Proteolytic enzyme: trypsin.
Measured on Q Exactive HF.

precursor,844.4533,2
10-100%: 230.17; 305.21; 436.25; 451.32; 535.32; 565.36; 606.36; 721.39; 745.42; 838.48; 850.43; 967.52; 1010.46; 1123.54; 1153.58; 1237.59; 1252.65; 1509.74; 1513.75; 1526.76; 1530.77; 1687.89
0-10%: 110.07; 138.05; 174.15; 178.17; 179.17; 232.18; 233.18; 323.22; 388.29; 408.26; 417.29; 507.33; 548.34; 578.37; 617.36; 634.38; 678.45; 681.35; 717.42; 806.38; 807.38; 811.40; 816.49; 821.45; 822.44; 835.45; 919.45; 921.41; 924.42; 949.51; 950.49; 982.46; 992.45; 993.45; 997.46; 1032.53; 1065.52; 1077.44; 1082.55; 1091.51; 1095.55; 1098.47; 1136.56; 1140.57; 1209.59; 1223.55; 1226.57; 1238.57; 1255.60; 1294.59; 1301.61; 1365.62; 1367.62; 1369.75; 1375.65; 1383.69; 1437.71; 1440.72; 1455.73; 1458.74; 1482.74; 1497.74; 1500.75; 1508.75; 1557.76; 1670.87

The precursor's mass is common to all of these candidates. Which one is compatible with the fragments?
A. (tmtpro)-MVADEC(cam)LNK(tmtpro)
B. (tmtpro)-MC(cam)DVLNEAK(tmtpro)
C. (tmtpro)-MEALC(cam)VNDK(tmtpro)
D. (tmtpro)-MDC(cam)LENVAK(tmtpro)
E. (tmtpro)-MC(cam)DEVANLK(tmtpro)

(tmtpro)-MVADEC(cam)LNK(tmtpro), option A.

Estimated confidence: very strong
Peak labels: 451.32 = y1+ +K(tmtpro); 565.36 = y2+ +N; 678.45 = y3+ +L; 838.48 = y4+ +C(cam); 967.52 = y5+ +E; 1082.55 = y6+ +D; 1153.58 = y7+ +A; 1252.65 = y8+ +V; 436.25 = b1+ +(tmtpro)-M; 535.32 = b2+ +V; 606.36 = b3+ +A; 721.39 = b4+ +D; 850.43 = b5+ +E; 1010.46 = b6+ +C(cam); 1123.54 = b7+ +L; 1237.59 = b8+ +N; 548.34 = y2-NH3+; 821.45 = y4-NH3+; 949.51 = y5-H2O+; 950.49 = y5-NH3+; 1065.52 = y6-NH3+; 1136.56 = y7-NH3+; 992.45 = b6-H2O+; 408.26 = a1+; 507.33 = a2+; 578.37 = a3+; 822.44 = a5+; 982.46 = a6+; 1095.55 = a7+; 1209.59 = a8+; 835.45 = precursor-H2O++; 1687.89 = precursor+; 305.21 = intact tag